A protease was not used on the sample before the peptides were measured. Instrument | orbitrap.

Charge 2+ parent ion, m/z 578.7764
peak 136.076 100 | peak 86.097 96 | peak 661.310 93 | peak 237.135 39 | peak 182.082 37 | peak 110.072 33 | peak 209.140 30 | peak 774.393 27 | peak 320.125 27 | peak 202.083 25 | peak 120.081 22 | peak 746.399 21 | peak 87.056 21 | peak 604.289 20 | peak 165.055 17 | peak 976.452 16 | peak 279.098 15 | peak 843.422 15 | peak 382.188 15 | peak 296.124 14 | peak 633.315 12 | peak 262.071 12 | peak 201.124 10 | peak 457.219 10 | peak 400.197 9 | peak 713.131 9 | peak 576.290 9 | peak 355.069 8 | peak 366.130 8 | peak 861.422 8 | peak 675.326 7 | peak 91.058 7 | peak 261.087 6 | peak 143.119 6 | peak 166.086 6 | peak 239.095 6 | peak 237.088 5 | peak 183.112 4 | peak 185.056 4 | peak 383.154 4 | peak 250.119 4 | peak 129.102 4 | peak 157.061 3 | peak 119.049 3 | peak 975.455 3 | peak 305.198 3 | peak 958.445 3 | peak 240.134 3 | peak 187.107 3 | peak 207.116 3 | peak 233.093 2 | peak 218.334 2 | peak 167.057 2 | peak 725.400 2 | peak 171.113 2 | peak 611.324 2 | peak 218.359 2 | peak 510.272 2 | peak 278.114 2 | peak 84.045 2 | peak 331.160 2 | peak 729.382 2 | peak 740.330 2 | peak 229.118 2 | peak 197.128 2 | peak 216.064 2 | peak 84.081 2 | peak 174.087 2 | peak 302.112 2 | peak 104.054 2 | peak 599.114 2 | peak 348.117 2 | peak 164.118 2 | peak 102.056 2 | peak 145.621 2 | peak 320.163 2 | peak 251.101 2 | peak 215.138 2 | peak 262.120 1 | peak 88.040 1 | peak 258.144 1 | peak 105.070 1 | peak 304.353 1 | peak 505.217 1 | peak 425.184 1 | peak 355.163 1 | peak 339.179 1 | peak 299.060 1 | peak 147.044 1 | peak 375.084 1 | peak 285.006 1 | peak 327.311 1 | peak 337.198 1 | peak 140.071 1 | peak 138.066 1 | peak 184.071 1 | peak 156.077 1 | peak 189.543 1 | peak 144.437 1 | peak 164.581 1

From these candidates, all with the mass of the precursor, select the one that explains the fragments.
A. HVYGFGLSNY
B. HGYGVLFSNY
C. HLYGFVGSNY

A

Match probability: 99%
Fragment matches: 182.082 [y1 +Y], 296.124 [y2 +N], 383.154 [y3 +S], 237.135 [b2 +HV], 400.197 [b3 +Y], 457.219 [b4 +G], 604.289 [b5 +F], 661.310 [b6 +G], 331.160 [b6 2+], 774.393 [b7 +L], 861.422 [b8 +S], 975.455 [b9 +N], 278.114 [y2-H2O], 279.098 [y2-NH3], 366.130 [y3-NH3], 740.330 [y7-NH3], 382.188 [b3-H2O], 843.422 [b8-H2O], 958.445 [b9-NH3], 209.140 [a2], 576.290 [a5], 633.315 [a6], 746.399 [a7], 143.119 [int(GL-CO)], 171.113 [int(GL)], 174.087 [int(SN-CO)], 183.112 [int(LS-H2O)], 184.071 [int(SN-H2O)], 201.124 [int(LS)], 202.083 [int(SN)], 240.134 [int(GLS-H2O)], 258.144 [int(GLS)], 262.120 [int(GFG)], 320.163 [int(VYG)], 425.184 [int(YGFG)], 86.097 [imm(L/I)], 87.056 [imm(N)], 110.072 [imm(H)], 120.081 [imm(F)], 136.076 [imm(Y)]